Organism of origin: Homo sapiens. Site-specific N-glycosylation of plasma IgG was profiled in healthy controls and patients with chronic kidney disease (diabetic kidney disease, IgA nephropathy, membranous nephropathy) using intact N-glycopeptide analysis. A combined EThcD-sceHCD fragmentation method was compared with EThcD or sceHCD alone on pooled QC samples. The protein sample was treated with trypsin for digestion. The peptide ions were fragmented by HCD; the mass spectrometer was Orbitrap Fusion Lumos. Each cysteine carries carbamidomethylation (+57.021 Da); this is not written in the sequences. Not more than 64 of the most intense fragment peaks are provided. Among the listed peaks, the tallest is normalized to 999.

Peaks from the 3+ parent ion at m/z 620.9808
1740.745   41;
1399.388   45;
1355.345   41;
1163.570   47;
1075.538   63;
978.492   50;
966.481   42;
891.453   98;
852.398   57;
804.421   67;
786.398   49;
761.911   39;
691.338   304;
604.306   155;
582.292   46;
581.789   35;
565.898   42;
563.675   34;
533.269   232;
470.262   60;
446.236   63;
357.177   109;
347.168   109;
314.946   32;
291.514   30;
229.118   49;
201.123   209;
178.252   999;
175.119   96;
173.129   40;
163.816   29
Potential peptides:
  DIQLTQSPSSLSASVGDR [99%]
Modified residues: none
Formula: C76H129N23O31
Calculated mass: 1859.9225 Da
Protein match: Probable non-functional immunoglobulinn kappa variable 1-37 (IGKV1-37, A0A075B6S9)
Location: 23-40
Observed mass: 1859.921 Da
Peptide ends: one end was not made by the enzyme
Residues whose order the peaks leave open: D1-I2, T5-Q6, G16-D17
Assigned peaks:
1740.745   41 unassigned;
1399.388   45 unassigned;
1355.345   41 unassigned;
1163.570   47 unassigned;
1075.538   63 y11;
978.492   50 y10;
966.481   42 unassigned;
891.453   98 y9;
852.398   57 unassigned;
804.421   67 y8;
786.398   49 b7;
761.911   39 unassigned;
691.338   304 y7;
604.306   155 y6;
582.292   46 y12++ 13C;
581.789   35 y12++;
565.898   42 unassigned;
563.675   34 unassigned;
533.269   232 y5;
470.262   60 b4;
446.236   63 y4;
357.177   109 b3;
347.168   109 y3;
314.946   32 unassigned;
291.514   30 unassigned;
229.118   49 b2;
201.123   209 a2;
178.252   999 unassigned;
175.119   96 y1;
173.129   40 unassigned;
163.816   29 unassigned